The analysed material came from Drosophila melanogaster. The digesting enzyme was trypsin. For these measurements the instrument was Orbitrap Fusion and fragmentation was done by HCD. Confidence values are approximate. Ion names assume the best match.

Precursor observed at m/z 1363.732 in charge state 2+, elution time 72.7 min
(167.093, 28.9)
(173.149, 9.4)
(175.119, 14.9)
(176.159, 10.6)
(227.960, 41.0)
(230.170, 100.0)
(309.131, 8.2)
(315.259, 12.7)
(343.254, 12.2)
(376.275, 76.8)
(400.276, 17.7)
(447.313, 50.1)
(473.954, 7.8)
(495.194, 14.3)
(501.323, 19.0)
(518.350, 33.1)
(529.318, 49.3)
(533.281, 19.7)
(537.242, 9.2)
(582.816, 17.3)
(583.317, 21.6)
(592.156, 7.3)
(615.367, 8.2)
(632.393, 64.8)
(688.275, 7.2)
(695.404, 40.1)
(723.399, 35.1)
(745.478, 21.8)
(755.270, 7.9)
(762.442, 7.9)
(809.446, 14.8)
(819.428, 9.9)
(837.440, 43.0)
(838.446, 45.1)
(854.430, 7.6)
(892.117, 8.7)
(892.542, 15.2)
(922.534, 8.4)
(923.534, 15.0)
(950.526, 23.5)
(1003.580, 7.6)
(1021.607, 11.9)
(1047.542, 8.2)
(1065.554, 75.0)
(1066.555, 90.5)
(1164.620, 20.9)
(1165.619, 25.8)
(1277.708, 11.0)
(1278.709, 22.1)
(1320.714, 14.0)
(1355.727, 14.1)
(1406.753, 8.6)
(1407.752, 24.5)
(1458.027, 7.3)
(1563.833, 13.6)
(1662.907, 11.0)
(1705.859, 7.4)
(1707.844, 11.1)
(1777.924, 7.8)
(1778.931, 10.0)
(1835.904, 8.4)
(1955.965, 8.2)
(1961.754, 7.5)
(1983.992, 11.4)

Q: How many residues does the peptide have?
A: The peptide has 20 residues.

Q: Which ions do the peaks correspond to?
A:
* 376.275 = y1
* 447.313 = y2
* 518.350 = y3
* 632.393 = y4
* 745.478 = y5
* 892.542 = y6
* 1320.714 = y10
* 343.254 = b1
* 400.276 = b2
* 529.318 = b3
* 723.399 = b4
* 837.440 = b5
* 950.526 = b6
* 1065.554 = b7
* 1164.620 = b8
* 1277.708 = b9
* 1406.753 = b10
* 615.367 = y4-NH3
* 1003.580 = y7-NH3
* 819.428 = b5-H2O
* 1047.542 = b7-H2O
* 315.259 = a1
* 501.323 = a3
* 695.404 = a4
* 809.446 = a5
* 922.534 = a6
* 309.131 = int(H[Carbamidomethyl]N)
* 495.194 = int(GEH[Carbamidomethyl]N)
* 537.242 = int(H[Carbamidomethyl]NID)
* 230.170 = intact tag
* 838.446 = b5 M+1
* 1066.555 = b7 M+1
* 1165.619 = b8 M+1

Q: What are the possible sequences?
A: [TMT6plex]-LGEH[Carbamidomethyl]NIDVLEGNEQFINAAK[TMT6plex]
Confidence: highly likely
Other contenders: none

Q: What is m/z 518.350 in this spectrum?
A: The annotation at m/z 518.350 is y3, which stands for the last 3 residues (AAK), charge 1+.